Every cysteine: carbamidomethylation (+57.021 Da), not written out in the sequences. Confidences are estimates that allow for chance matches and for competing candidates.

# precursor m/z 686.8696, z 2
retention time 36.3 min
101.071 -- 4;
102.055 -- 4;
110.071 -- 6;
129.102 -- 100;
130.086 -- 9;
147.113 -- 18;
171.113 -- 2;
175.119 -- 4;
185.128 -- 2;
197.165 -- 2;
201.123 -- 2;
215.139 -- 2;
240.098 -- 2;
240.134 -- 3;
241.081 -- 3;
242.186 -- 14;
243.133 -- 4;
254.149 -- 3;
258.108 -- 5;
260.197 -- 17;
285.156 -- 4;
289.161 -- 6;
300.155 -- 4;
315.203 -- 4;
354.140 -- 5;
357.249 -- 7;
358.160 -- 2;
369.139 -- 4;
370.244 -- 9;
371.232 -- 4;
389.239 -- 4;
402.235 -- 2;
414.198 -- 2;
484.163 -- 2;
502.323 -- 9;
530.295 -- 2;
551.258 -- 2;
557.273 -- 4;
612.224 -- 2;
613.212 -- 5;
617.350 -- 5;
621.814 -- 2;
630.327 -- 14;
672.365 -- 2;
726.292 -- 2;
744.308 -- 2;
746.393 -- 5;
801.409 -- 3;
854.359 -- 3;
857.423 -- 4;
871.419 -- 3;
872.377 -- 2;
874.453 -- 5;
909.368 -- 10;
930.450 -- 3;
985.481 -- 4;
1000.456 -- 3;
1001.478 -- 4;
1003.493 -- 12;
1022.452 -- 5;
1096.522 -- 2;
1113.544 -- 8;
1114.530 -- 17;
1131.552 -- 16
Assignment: IKQEQEDLELK
Est. probability: 0.99
Alternative assignments: nothing close
Chemical formula: C59H101N15O22 | Error: +0.1 ppm | Matched intensity: 72% | Protein match: Golgin subfamily A member 4 (GOLGA4, Q13439) | Position in protein: 1979-1989 | Protein's organism: Homo sapiens | Observed mass: 1371.725 Da | Order not shown by the fragments: none
Assigned peaks:
147.113 → y1
260.197 → y2
389.239 → y3
502.323 → y4
617.350 → y5
746.393 → y6
874.453 → y7
1003.493 → y8
1131.552 → y9
630.327 → y10^2
242.186 → b2
370.244 → b3
871.419 → b7
1113.544 → b9
557.273 → b9^2
129.102 → y1-H2O
130.086 → y1-NH3
371.232 → y3-H2O
857.423 → y7-NH3
985.481 → y8-H2O
1114.530 → y9-NH3
621.814 → y10-NH3^2
1096.522 → b9-NH3
215.139 → int(LE-CO)
240.098 → int(QE-H2O)
243.133 → int(LE)
258.108 → int(QE)
358.160 → int(EDL)
101.071 → immonium Q
102.055 → immonium E
Looks chimeric with: GDVTAEEAAGASPAK, charge 2, m/z 687.33; its peaks: y3 315.203, y4 402.235, y6 530.295, y8 672.365, y9 801.409, y10 930.450

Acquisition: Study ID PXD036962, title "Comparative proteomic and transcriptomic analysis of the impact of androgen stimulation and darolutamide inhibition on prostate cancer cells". This one is from Homo sapiens. VCaP cells lysed in 5% SDS, trypsin digestion (S-trap), high-pH reverse phase fractionation into 6 fractions, 2 h nanoLC-MS/MS on Q Exactive Plus, label-free quantification with MaxQuant. Recorded for this sample: strain: VCaP; material: prostate cancer cell line. Proteolysis: trypsin. Instrument: Q Exactive Plus (fragmentation by HCD).